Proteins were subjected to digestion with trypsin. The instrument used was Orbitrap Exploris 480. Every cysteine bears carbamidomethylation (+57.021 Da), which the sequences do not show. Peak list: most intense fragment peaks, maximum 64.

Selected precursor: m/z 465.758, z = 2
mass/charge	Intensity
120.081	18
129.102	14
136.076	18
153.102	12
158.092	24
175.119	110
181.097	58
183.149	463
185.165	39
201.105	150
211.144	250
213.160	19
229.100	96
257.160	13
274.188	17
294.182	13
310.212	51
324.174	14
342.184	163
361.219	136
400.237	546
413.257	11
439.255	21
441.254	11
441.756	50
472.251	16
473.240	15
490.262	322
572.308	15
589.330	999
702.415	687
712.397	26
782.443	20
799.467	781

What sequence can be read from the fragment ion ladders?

The precursor ion at m/z 465.758 carries charge 2+, so its neutral mass is 929.501 Da.

y ions, from the C-terminus, starting at water plus a proton (19.018):
y1 175.119: +156.101 = R
y2 274.188: +99.069 = V
y3 361.219: +87.031 = S
y4 490.262: +129.043 = E
y5 589.330: +99.068 = V
y6 702.415: +113.085 = L/I
y7 799.467: +97.052 = P
Step from the last y ion to MH+: 131.04 = M

Start at 1.007 (a proton) and follow the b series from the N-terminus:
b2 229.100: +228.093 = a gap that fits D + L/I, or E + V, or M + P, or N + N (order open)
b3 342.184: +113.084 = L/I
b4 441.254: +99.070 = V

The matched peptide is MPIVESVR, calculated mass 929.500 Da. The steps do not tell L from I, so the letters chosen there are not shown by the ladders.

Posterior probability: 99%
Annotation: y1 (175.119); y2 (274.188); y3 (361.219); y4 (490.262); y5 (589.330); y6 (702.415); y7 (799.467); y7++ (400.237); b2 (229.100); b3 (342.184); b4 (441.254); y1-NH3 (158.092); y2-NH3 (257.160); y4-H2O (472.251); y4-NH3 (473.240); y5-NH3 (572.308); y7-NH3 (782.443); b3-H2O (324.174); a2 (201.105); a4 (413.257); int(PI-CO) (183.149); int(IV-CO) (185.165); int(PI) (211.144); int(IV) (213.160); int(PIV) (310.212); int(PIVE) (439.255)